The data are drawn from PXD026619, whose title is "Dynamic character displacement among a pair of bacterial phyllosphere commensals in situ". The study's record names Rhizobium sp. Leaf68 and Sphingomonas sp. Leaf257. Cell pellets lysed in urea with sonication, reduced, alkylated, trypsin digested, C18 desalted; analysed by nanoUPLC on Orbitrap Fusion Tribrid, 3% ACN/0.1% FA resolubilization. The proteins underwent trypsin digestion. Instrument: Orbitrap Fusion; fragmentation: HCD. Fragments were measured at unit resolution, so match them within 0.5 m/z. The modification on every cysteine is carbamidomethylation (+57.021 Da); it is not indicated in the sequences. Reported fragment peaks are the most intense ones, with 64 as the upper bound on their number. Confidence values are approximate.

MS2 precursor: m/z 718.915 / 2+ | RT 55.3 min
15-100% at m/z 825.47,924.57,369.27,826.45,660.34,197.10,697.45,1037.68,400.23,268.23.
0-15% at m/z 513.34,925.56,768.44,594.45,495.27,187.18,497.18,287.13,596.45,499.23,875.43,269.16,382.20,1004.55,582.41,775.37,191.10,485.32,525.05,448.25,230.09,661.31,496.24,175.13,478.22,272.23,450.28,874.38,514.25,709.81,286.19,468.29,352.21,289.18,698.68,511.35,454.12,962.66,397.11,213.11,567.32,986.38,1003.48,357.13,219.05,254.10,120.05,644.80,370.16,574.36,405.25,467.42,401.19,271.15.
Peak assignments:
  825.47 y8
  924.57 y9
  369.27 y3
  826.45 y8 13C
  697.45 y6
  1037.68 y10
  400.23 b4
  513.34 b5
  925.56 y9 13C
  768.44 y7
  594.45 b6-H2O
  495.27 b5-H2O
  497.18 y4
  596.45 y5
  382.20 b4-H2O
  485.32 a5
  175.13 y1
  514.25 b5 13C
  352.21 y3-NH3
  370.16 y3 13C
  401.19 b4 13C
Shortlist:
#1 LGTQLVGATVQPPR (0.99)
Modifications: none | Calculated mass: 1435.8147 Da | Matched intensity: 56% | Precursor neutral mass: 1435.815 Da | Stretches of unproven order: L1-Q4